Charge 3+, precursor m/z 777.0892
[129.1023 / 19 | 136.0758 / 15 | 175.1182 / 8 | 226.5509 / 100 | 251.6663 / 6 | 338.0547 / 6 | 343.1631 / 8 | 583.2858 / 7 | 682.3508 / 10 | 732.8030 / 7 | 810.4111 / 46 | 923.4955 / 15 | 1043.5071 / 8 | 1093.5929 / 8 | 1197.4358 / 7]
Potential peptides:
  IKEPNLAAEAAQGLLGAVSSYAR (probable)
Modifications: none; Molecular formula: C102H169N29O33; Calculated monoisotopic mass: 2328.2438 Da; Intensity explained: 43%; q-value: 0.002; Observed mass: 2328.246 Da
Fragment ions: y1 = 175.1182, y5 = 583.2858, y6 = 682.3508, y8 = 810.4111, y9 = 923.4955, y11 = 1093.5929, internal AAEA = 343.1631, imm(Y) = 136.0758

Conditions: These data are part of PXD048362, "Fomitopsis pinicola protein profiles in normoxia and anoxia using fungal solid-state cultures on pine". This one is from Fomitopsis pinicola. The protease here was trypsin. Instrument: Orbitrap Exploris 480.